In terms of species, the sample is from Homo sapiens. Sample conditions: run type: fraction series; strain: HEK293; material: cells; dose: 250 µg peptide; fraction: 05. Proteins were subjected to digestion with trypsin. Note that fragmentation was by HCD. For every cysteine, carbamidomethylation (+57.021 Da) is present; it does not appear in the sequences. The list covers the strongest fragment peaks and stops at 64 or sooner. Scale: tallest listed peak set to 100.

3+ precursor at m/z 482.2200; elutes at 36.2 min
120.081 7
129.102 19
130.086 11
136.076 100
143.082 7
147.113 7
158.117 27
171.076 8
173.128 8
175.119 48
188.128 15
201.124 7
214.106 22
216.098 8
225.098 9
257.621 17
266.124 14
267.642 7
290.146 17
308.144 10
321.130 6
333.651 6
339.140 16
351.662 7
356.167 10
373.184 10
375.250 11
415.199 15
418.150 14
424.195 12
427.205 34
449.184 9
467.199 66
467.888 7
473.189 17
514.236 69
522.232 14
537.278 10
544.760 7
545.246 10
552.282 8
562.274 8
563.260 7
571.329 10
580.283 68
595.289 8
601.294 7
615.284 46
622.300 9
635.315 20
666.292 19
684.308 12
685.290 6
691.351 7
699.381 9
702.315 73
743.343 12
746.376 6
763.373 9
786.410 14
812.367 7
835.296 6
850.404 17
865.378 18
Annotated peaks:
y1	175.12
y2	290.15
y3	427.21
y3²⁺	214.11
y4	514.24
y4²⁺	257.62
y5	615.28
y5²⁺	308.14
y6	702.32
y6²⁺	351.66
y7	865.38
y10³⁺	415.20
b3	339.14
b4	467.20
b5	580.28
b6	743.34
y6-H2O	684.31
y6-NH3	685.29
y9-H2O²⁺	544.76
y9-NH3²⁺	545.25
b3-H2O	321.13
b4-H2O	449.18
b4-H2O²⁺	225.10
b5-H2O	562.27
b5-NH3	563.26
b7-H2O	812.37
HQ internal	266.12
imm Y	136.08
Hits:
1) [Carbamyl]-GTHQLYSTSHDR	very high
PTMs: carbamylation on the N-terminus
Measured neutral mass: 1443.638 Da